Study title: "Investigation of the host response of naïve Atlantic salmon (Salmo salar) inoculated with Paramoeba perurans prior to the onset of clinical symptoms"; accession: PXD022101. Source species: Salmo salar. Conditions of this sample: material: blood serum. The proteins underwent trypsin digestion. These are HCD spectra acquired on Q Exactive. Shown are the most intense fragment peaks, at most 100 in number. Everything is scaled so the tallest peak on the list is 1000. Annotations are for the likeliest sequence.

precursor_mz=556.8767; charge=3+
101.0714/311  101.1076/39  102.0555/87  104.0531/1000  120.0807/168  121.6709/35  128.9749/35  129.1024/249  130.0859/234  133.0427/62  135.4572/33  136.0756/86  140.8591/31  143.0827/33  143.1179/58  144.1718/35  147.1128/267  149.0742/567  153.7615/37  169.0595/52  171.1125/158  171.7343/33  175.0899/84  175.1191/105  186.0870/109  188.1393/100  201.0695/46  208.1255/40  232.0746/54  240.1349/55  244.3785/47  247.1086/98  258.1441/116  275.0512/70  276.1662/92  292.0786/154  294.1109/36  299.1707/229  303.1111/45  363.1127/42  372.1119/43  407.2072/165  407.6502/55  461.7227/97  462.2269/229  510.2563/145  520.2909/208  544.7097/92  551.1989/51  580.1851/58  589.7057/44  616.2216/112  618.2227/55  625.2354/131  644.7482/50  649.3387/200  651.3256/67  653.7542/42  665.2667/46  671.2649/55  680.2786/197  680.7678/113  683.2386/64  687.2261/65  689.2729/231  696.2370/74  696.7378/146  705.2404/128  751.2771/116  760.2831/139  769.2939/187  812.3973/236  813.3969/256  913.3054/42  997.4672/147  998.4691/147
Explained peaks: 147.11 [y1], 510.26 [y4], 997.47 [y9], 653.75 [y12(2+)], 689.27 [y13(2+)], 769.29 [y14(2+)], 292.08 [b2], 363.11 [b3], 129.10 [y1-H2O], 130.09 [y1-NH3], 258.14 [y2-H2O], 644.75 [y12-H2O(2+)], 680.28 [y13-H2O(2+)], 680.77 [y13-NH3(2+)], 760.28 [y14-H2O(2+)], 551.20 [p-NH3(3+)], 303.11 [C[+57.0215]AA internal], 101.11 [K immonium], 102.06 [E immonium], 104.05 [M immonium], 120.08 [F immonium], 133.04 [C(cam) immonium], 998.47 [y9+i]
Candidates:
1) MC[+57.0215]AAEAAVSDDSFEK with a calcium ion in place of two protons (+37.947 Da) (unlocalised) [weak]